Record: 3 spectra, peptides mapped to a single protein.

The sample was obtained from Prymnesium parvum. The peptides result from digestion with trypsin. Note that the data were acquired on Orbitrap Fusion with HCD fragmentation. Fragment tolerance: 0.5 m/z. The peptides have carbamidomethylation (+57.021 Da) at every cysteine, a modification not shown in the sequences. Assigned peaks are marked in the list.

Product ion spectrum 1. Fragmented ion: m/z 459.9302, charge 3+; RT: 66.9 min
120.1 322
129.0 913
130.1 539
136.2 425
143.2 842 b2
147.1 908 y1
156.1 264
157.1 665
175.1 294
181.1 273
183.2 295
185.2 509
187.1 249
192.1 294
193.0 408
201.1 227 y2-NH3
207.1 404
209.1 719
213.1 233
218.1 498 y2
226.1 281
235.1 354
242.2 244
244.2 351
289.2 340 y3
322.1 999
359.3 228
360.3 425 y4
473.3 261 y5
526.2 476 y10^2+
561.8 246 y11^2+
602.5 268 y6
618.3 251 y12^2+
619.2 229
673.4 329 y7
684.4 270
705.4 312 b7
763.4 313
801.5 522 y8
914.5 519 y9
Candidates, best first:
1) AAIAHLQAELAAAK [very high]

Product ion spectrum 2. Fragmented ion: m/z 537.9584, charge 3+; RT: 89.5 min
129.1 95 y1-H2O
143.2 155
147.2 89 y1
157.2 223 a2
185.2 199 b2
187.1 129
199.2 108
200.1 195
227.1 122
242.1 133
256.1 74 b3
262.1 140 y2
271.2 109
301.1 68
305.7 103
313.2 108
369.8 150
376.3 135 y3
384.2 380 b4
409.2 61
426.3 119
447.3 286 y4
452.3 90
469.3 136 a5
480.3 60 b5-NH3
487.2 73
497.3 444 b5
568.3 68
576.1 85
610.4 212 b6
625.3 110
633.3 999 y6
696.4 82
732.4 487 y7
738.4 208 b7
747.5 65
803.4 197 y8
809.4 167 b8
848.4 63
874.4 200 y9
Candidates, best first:
1) LAAQILQAAVGEANDK [very high]

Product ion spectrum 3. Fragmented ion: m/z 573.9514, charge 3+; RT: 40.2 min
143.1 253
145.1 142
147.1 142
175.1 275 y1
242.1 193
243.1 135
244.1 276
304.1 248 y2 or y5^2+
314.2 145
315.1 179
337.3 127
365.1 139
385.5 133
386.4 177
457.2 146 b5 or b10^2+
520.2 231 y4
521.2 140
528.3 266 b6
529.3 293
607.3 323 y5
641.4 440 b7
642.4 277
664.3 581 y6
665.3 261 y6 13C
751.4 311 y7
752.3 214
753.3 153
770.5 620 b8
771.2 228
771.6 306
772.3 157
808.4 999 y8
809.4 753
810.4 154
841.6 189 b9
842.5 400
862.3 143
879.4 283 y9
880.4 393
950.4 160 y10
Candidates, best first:
1) KAVASALEAAGSGSSEER [very high]

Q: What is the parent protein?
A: Uncharacterized protein (AB1Y20_007492, A0AB34IVK8).

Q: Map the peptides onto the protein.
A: AAIAHLQAELAAAK (309-322), LAAQILQAAVGEANDK (487-502), KAVASALEAAGSGSSEER (520-537).

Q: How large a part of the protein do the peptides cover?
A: 48 of 916 residues; coverage 5%.